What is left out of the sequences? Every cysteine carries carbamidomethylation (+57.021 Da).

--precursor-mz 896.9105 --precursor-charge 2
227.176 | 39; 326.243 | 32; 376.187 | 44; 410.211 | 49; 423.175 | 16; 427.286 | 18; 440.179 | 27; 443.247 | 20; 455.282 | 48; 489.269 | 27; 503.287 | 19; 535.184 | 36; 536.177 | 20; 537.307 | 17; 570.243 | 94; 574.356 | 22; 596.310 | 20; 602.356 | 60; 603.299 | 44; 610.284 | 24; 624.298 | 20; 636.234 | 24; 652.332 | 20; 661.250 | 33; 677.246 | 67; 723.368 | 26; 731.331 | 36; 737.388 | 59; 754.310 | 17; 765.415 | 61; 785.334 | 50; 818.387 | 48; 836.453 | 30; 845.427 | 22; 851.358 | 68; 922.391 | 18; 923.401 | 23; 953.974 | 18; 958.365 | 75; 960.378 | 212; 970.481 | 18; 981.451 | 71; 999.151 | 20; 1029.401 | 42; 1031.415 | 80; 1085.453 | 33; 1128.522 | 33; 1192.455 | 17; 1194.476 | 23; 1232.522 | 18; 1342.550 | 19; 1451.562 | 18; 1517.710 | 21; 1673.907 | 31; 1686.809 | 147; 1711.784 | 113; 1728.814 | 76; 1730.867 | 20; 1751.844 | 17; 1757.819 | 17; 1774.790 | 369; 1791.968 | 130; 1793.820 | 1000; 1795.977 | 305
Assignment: QM[+15.9949]FELFYSQHFSGR (80%)
Peaks accounted for: y5+ = 603.299; y7+ = 818.387; y8+ = 981.451; y9+ = 1128.522; y12+ = 1517.710; b4-NH3+ = 535.184

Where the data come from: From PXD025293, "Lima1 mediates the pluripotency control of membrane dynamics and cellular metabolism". The sample material stems from Mus musculus. Sample conditions: treatment: proximity-dependent biotinylation of Lima1 interactors; extract: anti-biotin antibody enrichment of biotinylated peptides. The proteins underwent trypsin digestion. The mass spectrometer was timsTOF Pro. Fragment peaks have been charge-reduced to 1+ wherever their charge could be determined.